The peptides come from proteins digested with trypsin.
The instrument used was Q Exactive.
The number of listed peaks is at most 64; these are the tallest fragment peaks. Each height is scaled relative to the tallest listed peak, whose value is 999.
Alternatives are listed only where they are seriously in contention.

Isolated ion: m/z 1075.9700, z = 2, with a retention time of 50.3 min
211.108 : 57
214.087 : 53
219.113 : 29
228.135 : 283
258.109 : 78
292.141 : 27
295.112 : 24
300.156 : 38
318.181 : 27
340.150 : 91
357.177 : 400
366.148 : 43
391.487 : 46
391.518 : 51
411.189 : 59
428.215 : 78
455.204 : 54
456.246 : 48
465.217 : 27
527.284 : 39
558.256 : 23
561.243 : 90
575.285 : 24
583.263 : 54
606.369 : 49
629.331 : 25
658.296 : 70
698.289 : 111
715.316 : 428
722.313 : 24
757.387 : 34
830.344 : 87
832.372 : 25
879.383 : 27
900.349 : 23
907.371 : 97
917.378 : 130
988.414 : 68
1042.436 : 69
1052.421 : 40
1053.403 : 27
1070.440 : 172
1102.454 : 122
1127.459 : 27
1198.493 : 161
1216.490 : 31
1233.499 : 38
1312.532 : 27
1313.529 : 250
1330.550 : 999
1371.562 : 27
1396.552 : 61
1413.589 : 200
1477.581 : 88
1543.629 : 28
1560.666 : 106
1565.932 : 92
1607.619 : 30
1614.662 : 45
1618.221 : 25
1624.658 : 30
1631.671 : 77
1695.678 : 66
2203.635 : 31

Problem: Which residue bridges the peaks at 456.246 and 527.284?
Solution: Difference 71.038, in line with alanine (A) (residue mass 71.037).

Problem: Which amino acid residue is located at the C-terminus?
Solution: It is asparagine (N).

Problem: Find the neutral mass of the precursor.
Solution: Using (m/z − 1.00728) × 2, the mass is 2149.925 Da.

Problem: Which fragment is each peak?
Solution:
561.243 → y5
658.296 → y6
715.316 → y7
830.344 → y8
917.378 → y9
988.414 → y10
1102.454 → y11
1233.499 → y12
1330.550 → y13
1477.581 → y14
1624.658 → y15
1695.678 → y16
228.135 → b2
357.177 → b3
456.246 → b4
527.284 → b5
698.289 → y7-NH3
900.349 → y9-NH3
1312.532 → y13-H2O
1313.529 → y13-NH3
1413.589 → y14-CH4SO
1560.666 → y15-CH4SO
1607.619 → y15-NH3
211.108 → b2-NH3
340.150 → b3-NH3
757.387 → b7-CH4SO
219.113 → internal-AF
258.109 → internal-QE
292.141 → internal-GPH
295.112 → internal-FM[Oxidation]
300.156 → internal-EVA
318.181 → internal-VAF
366.148 → internal-AFM[Oxidation]
428.215 → internal-QEVA
455.204 → internal-GPHY
465.217 → internal-VAFM[Oxidation]

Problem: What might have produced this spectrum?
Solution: VQEVAFM[Oxidation]PMNASDGPHYGAN
Estimated confidence: high

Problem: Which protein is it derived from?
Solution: 34 kDa membrane antigen (tpd, A0A0B7H054, Treponema phagedenis), residues 133 to 152.

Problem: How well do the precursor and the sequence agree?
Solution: The calculated m/z is 1075.9671, so the error is +2.7 ppm.

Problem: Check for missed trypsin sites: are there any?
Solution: No, none.

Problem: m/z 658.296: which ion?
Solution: The ion y6 accounts for m/z 658.296: the last 6 residues (PHYGAN), charge 1+.